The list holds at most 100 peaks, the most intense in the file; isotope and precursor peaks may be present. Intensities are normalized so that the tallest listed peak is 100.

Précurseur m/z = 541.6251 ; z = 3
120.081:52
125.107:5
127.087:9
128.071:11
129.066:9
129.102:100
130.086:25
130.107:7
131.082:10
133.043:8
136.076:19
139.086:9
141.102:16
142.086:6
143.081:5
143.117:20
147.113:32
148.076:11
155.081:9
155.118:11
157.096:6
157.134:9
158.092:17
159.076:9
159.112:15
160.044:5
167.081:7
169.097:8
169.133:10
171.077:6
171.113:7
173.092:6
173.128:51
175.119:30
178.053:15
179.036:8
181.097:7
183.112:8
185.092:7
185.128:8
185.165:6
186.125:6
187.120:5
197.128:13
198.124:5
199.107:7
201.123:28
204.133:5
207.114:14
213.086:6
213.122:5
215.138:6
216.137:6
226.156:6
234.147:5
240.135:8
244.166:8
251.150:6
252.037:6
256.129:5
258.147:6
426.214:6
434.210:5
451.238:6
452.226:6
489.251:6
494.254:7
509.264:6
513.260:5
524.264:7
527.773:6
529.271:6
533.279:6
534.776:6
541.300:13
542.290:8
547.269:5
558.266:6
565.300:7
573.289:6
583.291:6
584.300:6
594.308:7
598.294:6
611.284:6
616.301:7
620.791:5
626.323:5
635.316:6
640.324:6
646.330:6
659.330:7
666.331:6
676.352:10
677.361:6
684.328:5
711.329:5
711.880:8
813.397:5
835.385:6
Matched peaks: 175.119: y1 +R, 258.147: y4++ +GWP, 616.301: y5 +T, 494.254: y8++ +RSQ, 583.291: b11++, 676.352: b12++ +W, 158.092: y1-NH3, 128.071: y2-NH3++, 598.294: y5-H2O, 813.397: y7-H2O, 201.123: a2
Top candidate: [+42.0106]-SVVPPNRSQTGWPR - 20%; else KSQEGKPKEHTEPK - 20%
More than one peptide fits the precursor and some of the fragments.
Neutral mass: 1621.853 Da

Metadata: The sample was prepared from Homo sapiens. Sample details: strain: HEK293T; material: cells; genotype: empty vector; medium: DMEM with 10% fetal bovine serum; time: 48 h after transfection. Digested with trypsin. Instrument and fragmentation method: Q Exactive, HCD.